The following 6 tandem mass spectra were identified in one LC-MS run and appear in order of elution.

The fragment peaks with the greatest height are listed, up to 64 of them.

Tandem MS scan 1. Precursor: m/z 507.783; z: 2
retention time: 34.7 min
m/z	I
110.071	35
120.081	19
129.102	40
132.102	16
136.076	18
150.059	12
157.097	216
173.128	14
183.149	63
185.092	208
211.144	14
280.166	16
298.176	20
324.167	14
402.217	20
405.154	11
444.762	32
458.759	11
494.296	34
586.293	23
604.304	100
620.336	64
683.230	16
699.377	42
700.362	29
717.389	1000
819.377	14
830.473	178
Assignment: SPLPSRTGSL (prob. 0.90)
Intensity explained: 83%; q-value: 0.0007; Order taken from the database: S1-P2, S5-S9
Peak assignments: 132.102 (y1), 157.097 (a2), 183.149 (int(PL-CO)), 185.092 (b2), 211.144 (int(PL)), 280.166 (b3-H2O), 298.176 (b3), 586.293 (int(PSRTGS)), 620.336 (y6), 699.377 (y7-H2O), 700.362 (y7-NH3), 717.389 (y7), 830.473 (y8)

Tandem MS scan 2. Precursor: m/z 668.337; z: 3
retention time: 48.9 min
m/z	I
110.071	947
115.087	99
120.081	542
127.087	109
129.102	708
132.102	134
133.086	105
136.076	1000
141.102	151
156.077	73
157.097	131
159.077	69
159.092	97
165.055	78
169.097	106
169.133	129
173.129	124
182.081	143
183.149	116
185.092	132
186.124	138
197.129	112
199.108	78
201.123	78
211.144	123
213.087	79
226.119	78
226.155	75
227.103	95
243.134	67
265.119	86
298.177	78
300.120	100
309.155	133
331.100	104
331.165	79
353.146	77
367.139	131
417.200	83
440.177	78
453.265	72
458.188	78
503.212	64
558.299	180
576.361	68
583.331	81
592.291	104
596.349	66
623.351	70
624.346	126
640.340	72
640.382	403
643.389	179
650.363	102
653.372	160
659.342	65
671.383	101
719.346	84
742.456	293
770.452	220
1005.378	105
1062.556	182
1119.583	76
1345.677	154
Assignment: GTDRKIVYEGPELNHAFG (prob. 0.90)
Intensity explained: 41%; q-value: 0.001; Order taken from the database: G1-T2, D3-K5, Y8-E9, P11-E12, L13-G18
Peak assignments: 110.071 (immonium H), 120.081 (immonium F), 136.076 (immonium Y), 159.077 (b2), 558.299 (b5), 643.389 (a6), 653.372 (b6-H2O), 671.383 (b6), 742.456 (a7), 770.452 (b7), 1062.556 (b9), 1119.583 (b10), 1345.677 (b12)

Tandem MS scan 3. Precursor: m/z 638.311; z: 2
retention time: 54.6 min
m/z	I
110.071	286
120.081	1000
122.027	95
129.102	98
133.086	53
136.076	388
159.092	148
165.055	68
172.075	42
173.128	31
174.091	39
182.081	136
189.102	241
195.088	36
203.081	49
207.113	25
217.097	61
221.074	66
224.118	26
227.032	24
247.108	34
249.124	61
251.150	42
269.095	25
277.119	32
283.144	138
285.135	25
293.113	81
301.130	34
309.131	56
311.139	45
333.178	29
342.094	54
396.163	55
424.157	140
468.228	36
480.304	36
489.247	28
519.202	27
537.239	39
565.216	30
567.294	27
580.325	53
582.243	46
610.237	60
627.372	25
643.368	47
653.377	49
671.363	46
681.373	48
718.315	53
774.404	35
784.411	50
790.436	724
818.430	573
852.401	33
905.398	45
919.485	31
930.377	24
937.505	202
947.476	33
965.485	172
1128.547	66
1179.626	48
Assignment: FYIRTHFEY (prob. 0.99)
Intensity explained: 58%; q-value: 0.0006; Order taken from the database: F7-E8
Peak assignments: 110.071 (immonium H), 120.081 (immonium F), 136.076 (immonium Y), 182.081 (y1), 249.124 (int(FE-CO)), 277.119 (int(FE)), 283.144 (a2), 285.135 (int(HF)), 293.113 (y2-H2O), 311.139 (b2), 580.325 (b4), 653.377 (a5), 681.373 (b5), 790.436 (a6), 818.430 (b6), 852.401 (y6), 1128.547 (y8)

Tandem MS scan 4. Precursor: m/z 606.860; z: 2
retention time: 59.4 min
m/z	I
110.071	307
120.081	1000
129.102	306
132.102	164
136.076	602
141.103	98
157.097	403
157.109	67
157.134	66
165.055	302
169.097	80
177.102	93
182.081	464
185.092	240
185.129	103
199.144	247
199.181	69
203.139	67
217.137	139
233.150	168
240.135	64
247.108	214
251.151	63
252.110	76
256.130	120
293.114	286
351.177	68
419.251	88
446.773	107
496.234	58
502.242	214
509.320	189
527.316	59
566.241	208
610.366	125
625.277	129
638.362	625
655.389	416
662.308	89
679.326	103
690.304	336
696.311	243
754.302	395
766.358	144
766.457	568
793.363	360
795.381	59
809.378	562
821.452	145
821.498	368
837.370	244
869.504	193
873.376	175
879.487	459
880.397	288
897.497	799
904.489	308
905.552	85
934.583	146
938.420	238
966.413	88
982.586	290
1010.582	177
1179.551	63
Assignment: RPAALEKMIAL (prob. 0.99)
Intensity explained: 25%; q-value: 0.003; Order taken from the database: R1-L5
Peak assignments: 132.102 (y1), 185.129 (y2-H2O), 203.139 (y2), 240.135 (int(PAA)), 509.320 (b5), 610.366 (a6), 638.362 (b6), 766.457 (b7), 869.504 (a8), 879.487 (b8-H2O), 897.497 (b8), 982.586 (a9), 1010.582 (b9)

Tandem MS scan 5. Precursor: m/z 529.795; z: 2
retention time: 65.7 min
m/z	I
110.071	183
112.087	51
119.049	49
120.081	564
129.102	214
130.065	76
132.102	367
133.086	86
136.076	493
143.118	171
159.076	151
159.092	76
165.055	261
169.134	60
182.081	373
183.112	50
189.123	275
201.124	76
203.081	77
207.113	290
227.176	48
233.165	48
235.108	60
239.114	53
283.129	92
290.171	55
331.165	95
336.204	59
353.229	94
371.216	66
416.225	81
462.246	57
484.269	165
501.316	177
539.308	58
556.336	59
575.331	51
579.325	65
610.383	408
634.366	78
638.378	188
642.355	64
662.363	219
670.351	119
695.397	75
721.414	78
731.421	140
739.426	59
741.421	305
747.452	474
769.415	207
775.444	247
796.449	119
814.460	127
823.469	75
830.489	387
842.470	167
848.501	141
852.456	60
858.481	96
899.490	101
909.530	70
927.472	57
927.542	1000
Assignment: MPVRWVTGL (prob. 0.99)
Intensity explained: 36%; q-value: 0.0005; Order taken from the database: none
Peak assignments: 112.087 (immonium R-NH3), 132.102 (y1), 159.092 (immonium W), 189.123 (y2), 290.171 (y3), 353.229 (int(PVR)), 484.269 (b4), 539.308 (int(PVRW)), 638.378 (int(PVRWV)), 642.355 (a5), 670.351 (b5), 731.421 (y6), 739.426 (int(PVRWVT)), 741.421 (a6), 769.415 (b6), 830.489 (y7), 852.456 (b7-H2O), 909.530 (y8-H2O), 927.542 (y8)
Probably mixed in: SFARLSLTY/2 at m/z 529.29, with 182.081 (y1), 235.108 (b2), 283.129 (y2), 462.246 (b4), 575.331 (b5), 662.363 (b6), 775.444 (b7), 823.469 (y7)

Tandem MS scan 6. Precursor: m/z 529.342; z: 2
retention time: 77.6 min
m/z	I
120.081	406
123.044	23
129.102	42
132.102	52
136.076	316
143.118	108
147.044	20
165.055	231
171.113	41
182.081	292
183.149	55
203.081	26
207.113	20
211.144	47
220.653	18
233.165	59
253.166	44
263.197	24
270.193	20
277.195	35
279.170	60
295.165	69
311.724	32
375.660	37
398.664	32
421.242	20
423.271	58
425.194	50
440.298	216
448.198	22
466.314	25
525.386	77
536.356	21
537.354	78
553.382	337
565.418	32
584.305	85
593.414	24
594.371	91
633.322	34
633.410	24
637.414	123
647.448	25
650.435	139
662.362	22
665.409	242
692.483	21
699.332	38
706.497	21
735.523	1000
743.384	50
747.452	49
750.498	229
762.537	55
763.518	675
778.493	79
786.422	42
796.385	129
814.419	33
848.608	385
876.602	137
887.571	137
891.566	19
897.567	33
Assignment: AVLRIPILY (prob. 0.99)
Intensity explained: 59%; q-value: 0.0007; Order taken from the database: A1-V2, L3-R4
Peak assignments: 136.076 (immonium Y), 143.118 (a2), 171.113 (b2), 182.081 (y1), 220.653 (b4²⁺), 277.195 (b5²⁺), 295.165 (y2), 423.271 (b4-NH3), 440.298 (b4), 525.386 (a5), 536.356 (b5-NH3), 553.382 (b5), 633.410 (b6-NH3), 650.435 (b6), 735.523 (a7), 763.518 (b7), 848.608 (a8), 876.602 (b8), 887.571 (y7)

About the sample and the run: The analysed material came from Homo sapiens. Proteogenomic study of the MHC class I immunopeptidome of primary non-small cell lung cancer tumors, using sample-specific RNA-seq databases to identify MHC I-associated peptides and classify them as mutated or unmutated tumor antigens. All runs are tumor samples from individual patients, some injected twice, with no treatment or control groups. Conditions of this sample: material: lung tumor tissue; clinical group: non-small cell lung carcinoma; extract: MHC class I immunoprecipitation (W6/32), eluted peptides. The workflow contained no protease digestion step. MS/MS acquired on orbitrap.